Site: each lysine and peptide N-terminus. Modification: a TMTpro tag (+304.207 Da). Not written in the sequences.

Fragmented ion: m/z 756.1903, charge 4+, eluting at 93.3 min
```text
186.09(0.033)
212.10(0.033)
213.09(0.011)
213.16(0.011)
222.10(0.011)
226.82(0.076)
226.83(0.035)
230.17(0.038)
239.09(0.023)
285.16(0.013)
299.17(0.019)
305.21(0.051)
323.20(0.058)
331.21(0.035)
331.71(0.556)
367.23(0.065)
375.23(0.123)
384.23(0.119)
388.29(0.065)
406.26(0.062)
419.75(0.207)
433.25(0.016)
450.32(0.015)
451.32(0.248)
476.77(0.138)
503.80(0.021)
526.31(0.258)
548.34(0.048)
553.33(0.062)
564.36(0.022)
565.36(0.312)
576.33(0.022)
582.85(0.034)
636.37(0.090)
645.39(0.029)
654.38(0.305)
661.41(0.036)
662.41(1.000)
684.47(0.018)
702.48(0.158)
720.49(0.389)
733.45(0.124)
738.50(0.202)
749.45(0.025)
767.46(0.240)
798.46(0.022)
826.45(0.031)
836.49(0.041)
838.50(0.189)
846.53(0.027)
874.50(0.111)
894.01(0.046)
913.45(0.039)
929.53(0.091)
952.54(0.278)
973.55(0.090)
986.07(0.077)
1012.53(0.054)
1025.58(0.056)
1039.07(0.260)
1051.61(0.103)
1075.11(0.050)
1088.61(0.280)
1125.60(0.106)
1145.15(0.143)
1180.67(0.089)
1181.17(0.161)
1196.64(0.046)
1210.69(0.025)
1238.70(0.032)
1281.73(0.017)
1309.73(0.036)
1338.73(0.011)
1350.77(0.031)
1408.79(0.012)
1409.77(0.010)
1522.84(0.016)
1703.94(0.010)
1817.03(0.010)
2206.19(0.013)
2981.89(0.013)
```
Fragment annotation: y1 +K (451.32), y2 +N (565.36), y3 +P (662.41), y3 2+ (331.71), y4 +A (733.45), y4 2+ (367.23), y5 +L (846.53), y12 2+ (836.49), y13 2+ +D (894.01), y14 2+ +A (929.53), y15 2+ +I (986.07), b1 +T (406.26), b2 +F (553.33), b3 +T (654.38), b4 +I (767.46), b5 +A (838.50), b6 +N (952.54), b7 +V (1051.61), b10 +IAD (1350.77), b13 2+ +LQR (874.50), b15 2+ +PT (973.55), b16 2+ +M (1039.07), b17 2+ +V (1088.61), b18 2+ +L (1145.15), b19 2+ +A (1180.67), y2-NH3 (548.34), y3-NH3 (645.39), y3-NH3 2+ (323.20), b3-H2O (636.37), b4-H2O (749.45), int. AN (186.09), int. PN (212.10), int. VI (213.16), int. ANV (285.16), int. IAN (299.17), whole tag (305.21), b19 2+ 13C (1181.17)
First choice: TFTIANVIADLQRPTMVLAPNK 99%
Modifications: only the fixed ones; Elemental formula: C124[13C]14H231N31[15N]4O37S; Error: -0.7 ppm; Intensity explained: 67%; Precursor neutral mass: 3020.732 Da

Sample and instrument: The protease used was trypsin. Data acquired on Orbitrap Fusion Lumos.